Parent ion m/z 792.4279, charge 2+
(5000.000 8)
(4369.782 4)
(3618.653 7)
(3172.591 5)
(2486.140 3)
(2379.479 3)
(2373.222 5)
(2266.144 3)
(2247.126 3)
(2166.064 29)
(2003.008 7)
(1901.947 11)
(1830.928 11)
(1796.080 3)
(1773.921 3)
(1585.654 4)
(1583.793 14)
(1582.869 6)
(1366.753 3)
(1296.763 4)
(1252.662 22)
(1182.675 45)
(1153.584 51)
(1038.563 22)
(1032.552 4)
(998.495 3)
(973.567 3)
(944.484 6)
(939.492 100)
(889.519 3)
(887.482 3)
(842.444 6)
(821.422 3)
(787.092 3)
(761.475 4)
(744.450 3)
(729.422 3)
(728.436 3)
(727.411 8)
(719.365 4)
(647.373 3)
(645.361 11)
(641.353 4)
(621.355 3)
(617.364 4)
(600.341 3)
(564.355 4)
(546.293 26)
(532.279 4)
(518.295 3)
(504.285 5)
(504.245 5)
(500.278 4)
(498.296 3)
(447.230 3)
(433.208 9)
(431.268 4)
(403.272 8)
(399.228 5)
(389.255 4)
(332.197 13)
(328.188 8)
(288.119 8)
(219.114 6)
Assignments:
y4	564.355
y5	727.411
y6	842.444
y7	939.492
y8	1038.563
y9	1153.584
y10	1252.662
b2	219.114
b3	332.197
b4	431.268
b5	546.293
b6	645.361
a4	403.272
a5	518.295
a6	617.364
LVD internal	328.188
Best match: FALVDVPDYYILR (confidence 99%)
PTMs: none
Chemical formula: C77H114N16O20
Calculated monoisotopic mass: 1582.8395 Da
Explained intensity: 50%
Bond coverage: 8 of 12
Precursor neutral mass: 1582.841 Da

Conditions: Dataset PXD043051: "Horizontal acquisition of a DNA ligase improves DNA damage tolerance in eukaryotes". Organism(s): Adineta vaga. Sample details: material: whole animal soluble protein extract. Proteins were proteolysed with trypsin. Analysis was carried out on timsTOF Pro.